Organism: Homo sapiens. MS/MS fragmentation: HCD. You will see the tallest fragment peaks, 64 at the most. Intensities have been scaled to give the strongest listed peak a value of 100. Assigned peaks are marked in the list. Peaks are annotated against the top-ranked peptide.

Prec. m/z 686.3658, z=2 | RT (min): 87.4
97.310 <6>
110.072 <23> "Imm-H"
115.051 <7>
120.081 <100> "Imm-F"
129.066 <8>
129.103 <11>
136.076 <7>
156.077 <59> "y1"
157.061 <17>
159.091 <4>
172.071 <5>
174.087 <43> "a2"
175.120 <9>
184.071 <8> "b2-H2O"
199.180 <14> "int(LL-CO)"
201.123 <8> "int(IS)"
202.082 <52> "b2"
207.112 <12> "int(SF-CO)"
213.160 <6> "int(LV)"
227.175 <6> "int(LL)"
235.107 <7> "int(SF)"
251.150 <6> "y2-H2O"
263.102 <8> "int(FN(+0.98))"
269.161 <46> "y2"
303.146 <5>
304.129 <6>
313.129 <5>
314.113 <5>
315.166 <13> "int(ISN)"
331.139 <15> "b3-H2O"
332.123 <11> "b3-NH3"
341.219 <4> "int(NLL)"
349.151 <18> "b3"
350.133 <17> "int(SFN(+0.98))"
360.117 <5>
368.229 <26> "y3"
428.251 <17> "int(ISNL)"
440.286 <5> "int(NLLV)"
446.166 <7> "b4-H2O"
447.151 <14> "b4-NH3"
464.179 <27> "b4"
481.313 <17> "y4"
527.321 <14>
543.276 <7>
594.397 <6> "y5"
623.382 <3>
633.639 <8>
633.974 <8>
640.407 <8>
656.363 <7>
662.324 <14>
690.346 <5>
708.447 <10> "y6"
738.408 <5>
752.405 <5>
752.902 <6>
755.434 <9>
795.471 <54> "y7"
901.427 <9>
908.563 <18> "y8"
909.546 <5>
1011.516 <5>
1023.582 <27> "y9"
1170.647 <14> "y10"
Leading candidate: NSFN(+0.98)ISNLLVLH
Conf.: almost certain, 99%
PTMs: deamidation on N4
Precursor mass error: -1.7 ppm
Cleavages seen: 10 of 11
Organism: Homo sapiens
Order not fixed by the main ion series: N1-S2